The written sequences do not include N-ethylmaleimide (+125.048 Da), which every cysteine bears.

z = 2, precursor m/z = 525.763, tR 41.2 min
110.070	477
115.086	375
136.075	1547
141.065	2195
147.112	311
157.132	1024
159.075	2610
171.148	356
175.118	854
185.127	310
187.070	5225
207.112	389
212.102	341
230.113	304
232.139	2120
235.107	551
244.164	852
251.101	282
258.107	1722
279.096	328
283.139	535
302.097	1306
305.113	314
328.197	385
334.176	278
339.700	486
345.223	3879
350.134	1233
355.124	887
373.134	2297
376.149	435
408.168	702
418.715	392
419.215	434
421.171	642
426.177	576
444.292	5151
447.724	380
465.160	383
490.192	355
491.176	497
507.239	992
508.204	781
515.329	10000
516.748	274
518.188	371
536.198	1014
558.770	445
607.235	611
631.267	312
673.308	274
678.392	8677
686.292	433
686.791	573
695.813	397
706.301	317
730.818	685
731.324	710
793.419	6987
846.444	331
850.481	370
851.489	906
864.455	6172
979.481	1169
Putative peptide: ADADYAVLGR, probability 0.99
Modifications: none; Calculated mass: 1049.5142 Da; Intensity explained: 80%; Bond coverage: 9 of 9; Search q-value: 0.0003; Observed mass: 1049.511 Da
Ion assignments: 136.075 is imm(Y), 159.075 is a2, 175.118 is y1, 187.070 is b2, 207.112 is int(YA-CO), 230.113 is a3, 232.139 is y2, 235.107 is int(YA), 251.101 is int(DY-CO), 258.107 is b3, 279.096 is int(DY), 302.097 is int(DAD), 328.197 is y3-NH3, 334.176 is int(YAV), 339.700 is y6^2, 345.223 is y3, 350.134 is int(ADY), 355.124 is b4-H2O, 373.134 is b4, 421.171 is int(ADYA), 444.292 is y4, 465.160 is int(DADY), 508.204 is a5, 515.329 is y5, 518.188 is b5-H2O, 536.198 is b5, 607.235 is b6, 678.392 is y6, 706.301 is b7, 793.419 is y7, 846.444 is y8-H2O, 864.455 is y8, 979.481 is y9

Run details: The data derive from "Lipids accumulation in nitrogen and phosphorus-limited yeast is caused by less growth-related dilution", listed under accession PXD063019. Species listed for the study: Yarrowia lipolytica and Rhodotorula toruloides. Conditions of this sample: strain: IFO0880; material: cells; method: label-free data-dependent acquisition, Orbitrap Fusion Lumos. enzyme=trypsin. Peptide fragmentation: HCD.